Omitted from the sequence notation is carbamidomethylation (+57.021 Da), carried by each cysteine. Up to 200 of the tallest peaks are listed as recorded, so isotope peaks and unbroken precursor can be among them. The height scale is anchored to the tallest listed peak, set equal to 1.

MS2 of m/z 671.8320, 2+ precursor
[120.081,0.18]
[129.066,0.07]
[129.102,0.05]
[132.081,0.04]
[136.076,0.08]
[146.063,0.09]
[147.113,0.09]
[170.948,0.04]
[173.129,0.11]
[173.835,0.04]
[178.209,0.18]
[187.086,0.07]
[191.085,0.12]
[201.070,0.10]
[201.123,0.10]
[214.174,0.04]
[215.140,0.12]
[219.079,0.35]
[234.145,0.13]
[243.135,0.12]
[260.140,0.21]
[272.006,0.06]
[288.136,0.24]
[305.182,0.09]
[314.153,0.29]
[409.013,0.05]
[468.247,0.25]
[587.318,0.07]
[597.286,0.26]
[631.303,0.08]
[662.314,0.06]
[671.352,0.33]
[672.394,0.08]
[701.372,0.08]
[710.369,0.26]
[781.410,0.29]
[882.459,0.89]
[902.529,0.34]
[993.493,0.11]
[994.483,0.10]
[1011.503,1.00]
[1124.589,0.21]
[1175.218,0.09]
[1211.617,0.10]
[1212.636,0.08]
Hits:
1) MSIETALEYASK 0.99
Matched intensity: 68%
Cleavages seen: 11 of 11
Observed mass: 1341.649 Da
Peak annotations:
* 1011.503 = y9
* 882.459 = y8
* 219.079 = b2
* 314.153 = b3-H2O
* 781.410 = y7
* 710.369 = y6
* 597.286 = y5
* 468.247 = y4
* 1124.589 = y10
* 234.145 = y2
* 191.085 = a2
* 243.135 = internal IE
* 215.140 = internal IE-CO
* 993.493 = y9-H2O
* 173.129 = internal SI-CO
* 994.483 = y9-NH3
* 1211.617 = y11
* 201.123 = internal SI
* 201.070 = b2-H2O
* 305.182 = y3
* 147.113 = y1
* 136.076 = imm Y
* 129.102 = y1-H2O

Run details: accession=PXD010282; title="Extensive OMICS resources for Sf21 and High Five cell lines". Organisms in this study: Spodoptera frugiperda and Trichoplusia ni. Sample details: strain: High Five; material: cells; extract: tryptic peptides, high pH reversed-phase prefractionated; method: MaxQuant Andromeda peak list, HCD FTMS. The proteins underwent trypsin digestion. Note that fragments of known charge are reported as if singly charged.